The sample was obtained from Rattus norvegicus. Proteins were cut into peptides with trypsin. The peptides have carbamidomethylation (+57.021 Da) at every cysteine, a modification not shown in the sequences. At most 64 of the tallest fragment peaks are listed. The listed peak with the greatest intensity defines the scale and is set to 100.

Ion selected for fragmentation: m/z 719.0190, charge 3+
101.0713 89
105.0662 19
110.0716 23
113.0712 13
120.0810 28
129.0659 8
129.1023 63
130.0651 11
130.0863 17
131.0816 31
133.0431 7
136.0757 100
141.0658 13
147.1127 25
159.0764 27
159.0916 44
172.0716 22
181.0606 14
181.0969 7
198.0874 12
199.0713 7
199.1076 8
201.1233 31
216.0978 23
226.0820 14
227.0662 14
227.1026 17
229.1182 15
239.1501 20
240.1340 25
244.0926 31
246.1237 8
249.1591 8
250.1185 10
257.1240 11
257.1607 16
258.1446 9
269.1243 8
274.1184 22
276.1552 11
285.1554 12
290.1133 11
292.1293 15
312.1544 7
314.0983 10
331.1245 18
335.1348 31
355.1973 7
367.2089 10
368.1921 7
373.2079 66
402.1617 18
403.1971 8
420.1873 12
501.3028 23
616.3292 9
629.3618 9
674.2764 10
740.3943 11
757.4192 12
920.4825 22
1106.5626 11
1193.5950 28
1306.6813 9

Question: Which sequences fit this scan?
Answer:
1) ASQDIGNYLSWYQQKPEK | 99%

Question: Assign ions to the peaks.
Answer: 147.1127 -> y1, 276.1552 -> y2, 373.2079 -> y3, 501.3028 -> y4, 629.3618 -> y5, 757.4192 -> y6, 920.4825 -> y7, 1106.5626 -> y8, 1193.5950 -> y9, 1306.6813 -> y10, 159.0764 -> b2, 402.1617 -> b4, 129.1023 -> y1-H2O, 130.0863 -> y1-NH3, 258.1446 -> y2-H2O, 355.1973 -> y3-H2O, 740.3943 -> y6-NH3, 141.0658 -> b2-H2O, 269.1243 -> b3-H2O, 131.0816 -> a2, 285.1554 -> internal IGN, 331.1245 -> internal SQD, 335.1348 -> internal GNY, 420.1873 -> internal YQQ, 101.0713 -> imm(Q), 136.0757 -> imm(Y), 159.0916 -> imm(W)

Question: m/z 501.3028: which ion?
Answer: The ion y4 accounts for m/z 501.3028: the last 4 residues (KPEK), charge 1+.

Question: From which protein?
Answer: Ig-like domain-containing protein (A0ABK0LV61), residues 34 to 51.

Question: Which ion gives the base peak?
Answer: That peak, m/z 136.0757, is imm(Y): the immonium ion of tyrosine.

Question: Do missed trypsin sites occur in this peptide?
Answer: No missed cleavages.